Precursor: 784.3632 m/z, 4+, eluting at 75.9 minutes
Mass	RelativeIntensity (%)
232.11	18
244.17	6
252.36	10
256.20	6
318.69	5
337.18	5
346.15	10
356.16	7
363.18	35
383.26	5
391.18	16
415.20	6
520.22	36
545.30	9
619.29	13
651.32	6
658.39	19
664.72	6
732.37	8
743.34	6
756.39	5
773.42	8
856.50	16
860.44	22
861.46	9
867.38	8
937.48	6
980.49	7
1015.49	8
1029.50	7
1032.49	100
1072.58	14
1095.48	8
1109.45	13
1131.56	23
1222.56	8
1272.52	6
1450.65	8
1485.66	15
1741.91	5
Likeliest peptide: [Carbamidomethyl]-FWEVISDEHGIDPSGNYVGDSDLQLER
ID confidence: about even, 40%
Ions assigned: 356.16: int(PSGN) | 363.18: a2 | 391.18: b2 | 520.22: b3 | 545.30: y4 | 619.29: b4 | 658.39: y5 | 732.37: b5 | 743.34: b12 2+ | 756.39: y6-NH3 | 773.42: y6 | 860.44: y7 | 1032.49: y9 | 1131.56: y10 | 1485.66: b12

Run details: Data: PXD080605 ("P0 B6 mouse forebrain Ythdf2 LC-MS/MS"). Taxon: Mus musculus. Sample conditions: strain: C57BL/6; material: forebrain; time: postnatal day 0; genotype: wild type; treatment: Ythdf2 antibody pull-down; extract: co-immunoprecipitation, in-gel digest. Proteins were subjected to digestion with trypsin. Recorded with HCD fragmentation (instrument: Q Exactive Plus).